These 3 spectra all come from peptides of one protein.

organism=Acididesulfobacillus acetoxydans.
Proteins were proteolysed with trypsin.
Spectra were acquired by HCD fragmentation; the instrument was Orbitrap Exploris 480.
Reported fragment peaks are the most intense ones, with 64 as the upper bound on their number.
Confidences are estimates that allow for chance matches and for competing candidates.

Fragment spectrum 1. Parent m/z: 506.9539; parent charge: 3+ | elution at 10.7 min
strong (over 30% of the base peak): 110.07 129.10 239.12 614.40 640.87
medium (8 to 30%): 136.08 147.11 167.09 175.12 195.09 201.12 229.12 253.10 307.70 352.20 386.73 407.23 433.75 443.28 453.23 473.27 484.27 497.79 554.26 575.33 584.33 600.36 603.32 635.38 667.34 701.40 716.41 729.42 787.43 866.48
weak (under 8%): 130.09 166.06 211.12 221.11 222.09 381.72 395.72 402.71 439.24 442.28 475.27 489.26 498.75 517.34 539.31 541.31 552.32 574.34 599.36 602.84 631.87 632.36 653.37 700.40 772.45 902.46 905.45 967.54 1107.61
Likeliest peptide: THLSLTHDPTLKGV
Assignment confidence: very strong, 99%
Peak annotations:
- 517.34: y5
- 614.40: y6
- 307.70: y6++
- 729.42: y7
- 866.48: y8
- 433.75: y8++
- 967.54: y9
- 484.27: y9++
- 584.33: y11++
- 640.87: y12++
- 473.27: y13+++
- 239.12: b2
- 352.20: b3
- 439.24: b4
- 552.32: b5
- 653.37: b6
- 395.72: b7++
- 905.45: b8
- 453.23: b8++
- 475.27: y9-H2O++
- 575.33: y11-H2O++
- 631.87: y12-H2O++
- 632.36: y12-NH3++
- 700.40: y13-H2O++
- 221.11: b2-H2O
- 211.12: a2
- 110.07: immonium H

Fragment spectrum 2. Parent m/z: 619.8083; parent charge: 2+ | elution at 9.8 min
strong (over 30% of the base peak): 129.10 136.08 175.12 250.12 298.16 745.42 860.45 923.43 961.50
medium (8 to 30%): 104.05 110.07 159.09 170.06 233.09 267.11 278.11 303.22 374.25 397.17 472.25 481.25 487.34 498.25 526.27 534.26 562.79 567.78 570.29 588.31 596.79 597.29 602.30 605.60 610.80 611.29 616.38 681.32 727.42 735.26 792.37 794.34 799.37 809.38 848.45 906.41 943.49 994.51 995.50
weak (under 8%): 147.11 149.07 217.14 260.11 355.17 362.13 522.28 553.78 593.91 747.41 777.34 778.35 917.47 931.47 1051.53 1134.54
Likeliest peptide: NYTDEELAKR
Assignment confidence: very strong, 99%
Peak annotations:
- 175.12: y1
- 303.22: y2
- 374.25: y3
- 487.34: y4
- 616.38: y5
- 745.42: y6
- 860.45: y7
- 961.50: y8
- 481.25: y8++
- 562.79: y9++
- 278.11: b2
- 727.42: y6-H2O
- 943.49: y8-H2O
- 472.25: y8-H2O++
- 553.78: y9-H2O++
- 260.11: b2-H2O
- 362.13: b3-NH3
- 735.26: b6-NH3
- 250.12: a2
- 610.80: prec-H2O++
- 611.29: prec-NH3++
- 136.08: immonium Y

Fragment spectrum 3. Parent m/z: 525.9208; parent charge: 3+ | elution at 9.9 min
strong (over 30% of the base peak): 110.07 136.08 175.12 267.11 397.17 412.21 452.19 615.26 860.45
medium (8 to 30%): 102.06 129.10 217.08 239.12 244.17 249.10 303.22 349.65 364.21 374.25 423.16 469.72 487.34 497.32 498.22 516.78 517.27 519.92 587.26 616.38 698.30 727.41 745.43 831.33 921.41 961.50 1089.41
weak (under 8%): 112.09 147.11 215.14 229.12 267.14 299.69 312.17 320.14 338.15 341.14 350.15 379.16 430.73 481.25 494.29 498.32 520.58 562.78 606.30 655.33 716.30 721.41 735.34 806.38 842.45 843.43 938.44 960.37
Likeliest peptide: HEANYTDEELAKR
Assignment confidence: very strong, 99%
Peak annotations:
- 175.12: y1
- 303.22: y2
- 374.25: y3
- 487.34: y4
- 244.17: y4++
- 616.38: y5
- 745.43: y6
- 860.45: y7
- 430.73: y7++
- 961.50: y8
- 481.25: y8++
- 562.78: y9++
- 655.33: y11++
- 267.11: b2
- 338.15: b3
- 452.19: b4
- 615.26: b5
- 716.30: b6
- 831.33: b7
- 960.37: b8
- 1089.41: b9
- 299.69: y5-H2O++
- 727.41: y6-H2O
- 364.21: y6-H2O++
- 842.45: y7-H2O
- 843.43: y7-NH3
- 249.10: b2-H2O
- 320.14: b3-H2O
- 698.30: b6-H2O
- 349.65: b6-H2O++
- 239.12: a2
- 587.26: a5
- 519.92: prec-H2O+++
- 217.08: TD internal
- 102.06: immonium E
- 110.07: immonium H
- 112.09: immonium R-NH3
- 136.08: immonium Y

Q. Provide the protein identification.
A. Formate--tetrahydrofolate ligase (fhs, A0A8S0VVP6).

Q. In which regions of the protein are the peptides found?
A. HEANYTDEELAKR (158-170), NYTDEELAKR (161-170), THLSLTHDPTLKGV (518-531).

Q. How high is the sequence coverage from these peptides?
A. 27 of 586 amino acid residues (5%).